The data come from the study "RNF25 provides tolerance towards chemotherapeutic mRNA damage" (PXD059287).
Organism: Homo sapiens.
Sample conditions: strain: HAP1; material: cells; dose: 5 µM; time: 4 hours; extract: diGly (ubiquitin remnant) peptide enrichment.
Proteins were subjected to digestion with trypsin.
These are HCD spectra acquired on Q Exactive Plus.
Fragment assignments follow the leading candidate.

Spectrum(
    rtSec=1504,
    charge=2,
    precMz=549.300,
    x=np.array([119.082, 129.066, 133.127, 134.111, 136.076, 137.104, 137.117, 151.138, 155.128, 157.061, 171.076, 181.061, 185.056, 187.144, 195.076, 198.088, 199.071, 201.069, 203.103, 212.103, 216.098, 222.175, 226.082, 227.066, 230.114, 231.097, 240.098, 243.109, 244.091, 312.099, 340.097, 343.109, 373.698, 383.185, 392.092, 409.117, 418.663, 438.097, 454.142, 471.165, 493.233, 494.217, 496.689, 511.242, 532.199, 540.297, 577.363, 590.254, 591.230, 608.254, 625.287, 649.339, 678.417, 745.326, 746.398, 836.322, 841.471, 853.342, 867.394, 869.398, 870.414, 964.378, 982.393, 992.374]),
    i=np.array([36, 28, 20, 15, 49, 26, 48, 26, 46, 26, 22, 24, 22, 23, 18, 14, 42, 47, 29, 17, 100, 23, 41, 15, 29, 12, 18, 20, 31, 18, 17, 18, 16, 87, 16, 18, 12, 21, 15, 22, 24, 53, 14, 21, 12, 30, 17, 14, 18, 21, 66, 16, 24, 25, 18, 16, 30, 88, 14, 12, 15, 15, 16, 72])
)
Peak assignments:
| m/z | ion |
|---|---|
| 151.138 | y1 +K(+4.03) |
| 222.175 | y2 +A |
| 577.363 | y5 +NQL |
| 678.417 | y6 +T |
| 841.471 | y7 +Y |
| 133.127 | y1-H2O |
| 134.111 | y1-NH3 |
| 240.098 | b2-NH3 |
| 745.326 | b6-H2O |
| 540.297 | precursor-H2O++ |
| 136.076 | immonium Y |
Best hit: QQYTNQLAK(+4.03) (prob. 85%)
PTMs: a SILAC label on K9
Formula: C47H72[2H]4N14O16
Explained intensity: 16%
Bonds covered: 5 of 8
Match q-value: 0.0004
From protein: Syntaxin-7 (STX7, O15400)
Residues: 56-64
Organism: Homo sapiens
Order not shown by the fragments: N5-L7